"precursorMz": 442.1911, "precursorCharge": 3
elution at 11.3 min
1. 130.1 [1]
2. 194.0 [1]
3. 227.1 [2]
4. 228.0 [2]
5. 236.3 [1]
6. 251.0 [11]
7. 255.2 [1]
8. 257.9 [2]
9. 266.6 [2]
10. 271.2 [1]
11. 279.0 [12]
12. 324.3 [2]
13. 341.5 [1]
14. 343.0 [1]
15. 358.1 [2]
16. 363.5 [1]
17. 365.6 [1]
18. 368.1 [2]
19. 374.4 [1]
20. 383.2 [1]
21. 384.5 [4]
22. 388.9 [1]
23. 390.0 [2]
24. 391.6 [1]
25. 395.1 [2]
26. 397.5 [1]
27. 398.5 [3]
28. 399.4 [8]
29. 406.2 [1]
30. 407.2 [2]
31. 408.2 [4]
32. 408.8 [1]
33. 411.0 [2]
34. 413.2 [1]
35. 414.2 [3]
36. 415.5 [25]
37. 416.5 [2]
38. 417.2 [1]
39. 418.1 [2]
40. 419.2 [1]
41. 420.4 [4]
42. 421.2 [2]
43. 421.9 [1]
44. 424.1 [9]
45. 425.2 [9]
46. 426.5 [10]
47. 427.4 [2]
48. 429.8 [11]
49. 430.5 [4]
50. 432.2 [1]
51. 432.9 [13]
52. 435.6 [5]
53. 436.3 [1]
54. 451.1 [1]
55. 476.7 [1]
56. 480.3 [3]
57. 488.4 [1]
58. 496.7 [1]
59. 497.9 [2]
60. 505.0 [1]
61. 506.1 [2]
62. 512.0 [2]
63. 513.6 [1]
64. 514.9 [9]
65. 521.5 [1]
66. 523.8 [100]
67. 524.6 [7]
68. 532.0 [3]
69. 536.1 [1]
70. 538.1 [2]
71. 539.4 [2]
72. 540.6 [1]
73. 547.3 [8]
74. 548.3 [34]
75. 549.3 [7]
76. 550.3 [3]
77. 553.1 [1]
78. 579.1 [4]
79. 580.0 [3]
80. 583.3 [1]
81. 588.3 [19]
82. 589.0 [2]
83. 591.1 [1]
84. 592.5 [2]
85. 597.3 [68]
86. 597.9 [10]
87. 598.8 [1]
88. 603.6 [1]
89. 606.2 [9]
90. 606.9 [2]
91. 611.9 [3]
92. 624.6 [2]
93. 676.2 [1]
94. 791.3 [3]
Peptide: MFSETHSDSQR - high
Modifications: none
Chemical formula: C53H81N17O21S
Mass error: +0.1 ppm
Matched intensity: 48%
Protein: histidine kinase (Amuc_0827, B2UQC5)
Measured neutral mass: 1323.551 Da
Order not fixed by the main ion series: T5-R11
Fragment annotation: 251.0 a2 | 279.0 b2 | 415.5 y7^2 | 480.3 y8^2 | 514.9 y9-18^2 | 523.8 y9^2 | 588.3 y10-18^2 | 597.3 y10^2

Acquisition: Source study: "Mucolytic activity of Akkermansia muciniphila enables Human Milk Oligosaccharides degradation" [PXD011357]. Material from Akkermansia muciniphila ATCC BAA-835 was analysed. The study asks whether Akkermansia muciniphila can grow on human milk and degrade human milk oligosaccharides using its mucin-degrading enzymes. Label-free proteomics compared cells grown in basal medium with purified mucin (15 h) against cells grown with 10% human milk (48 h), with 4 biological replicates each and each gel lane cut into three slices. The sample was digested using trypsin. Tandem mass spectra were obtained on LTQ Orbitrap by means of CID fragmentation. Low-resolution MS/MS; allow 0.5 m/z on fragment masses.